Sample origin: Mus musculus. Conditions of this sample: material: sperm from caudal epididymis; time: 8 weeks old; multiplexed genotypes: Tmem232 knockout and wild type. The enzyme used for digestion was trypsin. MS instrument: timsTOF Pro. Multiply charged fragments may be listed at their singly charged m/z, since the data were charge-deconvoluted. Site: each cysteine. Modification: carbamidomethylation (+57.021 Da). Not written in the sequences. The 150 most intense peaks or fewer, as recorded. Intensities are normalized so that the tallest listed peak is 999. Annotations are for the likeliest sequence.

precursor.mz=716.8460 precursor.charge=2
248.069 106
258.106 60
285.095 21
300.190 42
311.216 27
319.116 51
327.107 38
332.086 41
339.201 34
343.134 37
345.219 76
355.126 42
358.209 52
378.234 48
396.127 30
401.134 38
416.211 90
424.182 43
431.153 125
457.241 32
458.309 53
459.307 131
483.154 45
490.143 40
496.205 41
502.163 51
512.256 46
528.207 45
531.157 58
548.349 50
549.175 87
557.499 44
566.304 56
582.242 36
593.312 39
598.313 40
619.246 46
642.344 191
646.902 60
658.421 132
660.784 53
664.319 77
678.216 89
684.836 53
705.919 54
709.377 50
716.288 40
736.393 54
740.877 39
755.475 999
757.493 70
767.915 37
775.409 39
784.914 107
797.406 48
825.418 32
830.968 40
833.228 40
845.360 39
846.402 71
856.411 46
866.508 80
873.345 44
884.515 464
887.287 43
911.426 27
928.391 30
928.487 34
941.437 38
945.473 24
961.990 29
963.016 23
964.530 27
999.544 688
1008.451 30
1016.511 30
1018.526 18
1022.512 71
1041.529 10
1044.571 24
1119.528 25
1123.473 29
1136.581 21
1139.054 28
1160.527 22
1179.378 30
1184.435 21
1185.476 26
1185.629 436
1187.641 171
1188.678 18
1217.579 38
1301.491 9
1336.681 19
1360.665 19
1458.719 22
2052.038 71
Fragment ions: 755.475 is y7+; 999.544 is y9+; 884.515 is y8+; 1185.629 is y10+; 658.421 is y6+; 431.153 is internal WDE; 248.069 is b2+; 678.216 is b5+; 549.175 is b4+; 866.508 is y8-H2O+; 664.319 is y11-H2O++; 345.219 is y3+; 531.157 is b4-H2O+; 458.309 is y4+; 528.207 is internal WDEP; 593.312 is y10++
Rank 1: SCWDEPLSIAVR
Conf.: 99%
Mods: only the fixed ones | Calculated monoisotopic mass: 1431.6816 Da | Error: -2.9 ppm | Explained intensity: 50% | Bonds covered: 7 of 11 | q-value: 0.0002 | Observed mass: 1431.677 Da